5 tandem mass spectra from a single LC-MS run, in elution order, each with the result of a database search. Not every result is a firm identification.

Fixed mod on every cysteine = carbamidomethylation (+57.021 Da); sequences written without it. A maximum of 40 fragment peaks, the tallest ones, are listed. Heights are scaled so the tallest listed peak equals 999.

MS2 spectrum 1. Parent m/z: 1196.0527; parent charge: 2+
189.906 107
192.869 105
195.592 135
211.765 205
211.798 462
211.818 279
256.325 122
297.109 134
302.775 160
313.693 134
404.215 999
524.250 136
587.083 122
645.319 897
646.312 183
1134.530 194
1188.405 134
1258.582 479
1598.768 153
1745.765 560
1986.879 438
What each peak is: none
Rank 1: unassigned
Measured neutral mass: 2390.091 Da

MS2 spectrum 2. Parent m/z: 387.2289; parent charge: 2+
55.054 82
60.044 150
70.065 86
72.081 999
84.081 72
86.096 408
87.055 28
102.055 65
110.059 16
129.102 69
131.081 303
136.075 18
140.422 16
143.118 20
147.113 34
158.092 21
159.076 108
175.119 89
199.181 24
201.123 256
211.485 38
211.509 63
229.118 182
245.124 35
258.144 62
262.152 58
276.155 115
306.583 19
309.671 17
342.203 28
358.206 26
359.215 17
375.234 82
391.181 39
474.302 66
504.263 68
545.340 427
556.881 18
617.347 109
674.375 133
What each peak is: {"imm(S)": 60.04, "imm(V)": 72.08, "imm(L/I)": 86.10, "imm(E)": 102.06, "y1-NH3": 158.09, "y1": 175.12, "a2": 201.12, "b2": 229.12, "y2-NH3": 245.12, "y2": 262.15, "y3-NH3": 358.21, "y3": 375.23, "y4": 474.30, "y5": 545.34, "y6": 674.38}
Rank 1: VEAVLSR (near certain, 99%)
Modifications: none
Calculated monoisotopic mass: 772.4443 Da
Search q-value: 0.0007
Measured neutral mass: 772.443 Da

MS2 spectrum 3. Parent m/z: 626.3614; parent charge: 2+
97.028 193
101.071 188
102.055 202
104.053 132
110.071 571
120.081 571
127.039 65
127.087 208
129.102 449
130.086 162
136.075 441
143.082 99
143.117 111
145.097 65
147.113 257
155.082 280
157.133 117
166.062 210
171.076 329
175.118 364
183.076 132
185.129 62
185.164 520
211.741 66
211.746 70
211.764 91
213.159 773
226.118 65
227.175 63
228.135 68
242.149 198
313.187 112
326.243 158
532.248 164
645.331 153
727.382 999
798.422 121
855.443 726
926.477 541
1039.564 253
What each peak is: {"imm(Q)": 101.07, "internal LA-CO": 157.13, "y1": 175.12, "internal LA": 185.13, "a2": 185.16, "b2": 213.16, "internal PQ": 226.12, "internal LL": 227.18, "internal LAG": 242.15, "internal LAGA": 313.19, "b3": 326.24, "y6": 727.38, "y7": 798.42, "y8": 855.44, "y9": 926.48, "y10": 1039.56}
Rank 1: VLLAGAPQAQQR (near certain, 99%)
Modifications: none
Calculated monoisotopic mass: 1250.7095 Da
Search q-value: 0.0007
Measured neutral mass: 1250.708 Da

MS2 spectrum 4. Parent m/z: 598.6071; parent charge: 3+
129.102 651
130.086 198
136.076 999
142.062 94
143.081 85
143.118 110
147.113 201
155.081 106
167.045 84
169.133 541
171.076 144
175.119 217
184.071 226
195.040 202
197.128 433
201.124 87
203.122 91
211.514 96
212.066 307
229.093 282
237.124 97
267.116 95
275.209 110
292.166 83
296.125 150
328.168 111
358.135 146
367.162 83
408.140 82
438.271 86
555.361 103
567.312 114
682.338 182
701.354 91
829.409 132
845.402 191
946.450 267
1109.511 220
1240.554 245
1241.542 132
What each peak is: {"y1-H2O": 129.10, "y1-NH3": 130.09, "imm(Y)": 136.08, "y1": 147.11, "internal PV-CO": 169.13, "internal PV": 197.13, "b2-NH3": 212.07, "b2": 229.09, "y2": 275.21, "internal YK": 292.17, "internal PVM": 328.17, "b3": 358.14, "internal YDE": 408.14, "y3": 438.27, "y4": 567.31, "y5": 682.34, "y6": 845.40, "y7": 946.45, "y8": 1109.51, "y9": 1240.55}
Rank 1: NNEPVMYTYDEYKK (near certain, 99%)
Modifications: none
Calculated monoisotopic mass: 1792.7978 Da
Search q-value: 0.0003
Measured neutral mass: 1792.799 Da

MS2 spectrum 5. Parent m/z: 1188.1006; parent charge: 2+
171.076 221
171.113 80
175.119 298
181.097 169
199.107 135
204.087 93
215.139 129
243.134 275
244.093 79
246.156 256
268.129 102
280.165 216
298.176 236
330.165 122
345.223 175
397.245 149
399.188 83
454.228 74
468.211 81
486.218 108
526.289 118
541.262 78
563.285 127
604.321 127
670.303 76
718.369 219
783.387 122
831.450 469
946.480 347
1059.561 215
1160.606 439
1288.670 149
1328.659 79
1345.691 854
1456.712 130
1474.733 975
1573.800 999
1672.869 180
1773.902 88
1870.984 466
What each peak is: none
Rank 1: not identified
Measured neutral mass: 2374.187 Da

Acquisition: Sample origin: Homo sapiens. Sample details: material: left anterior descending coronary artery, proximal segment. Digested with trypsin. Fragmentation: HCD; instrument: Q Exactive HF.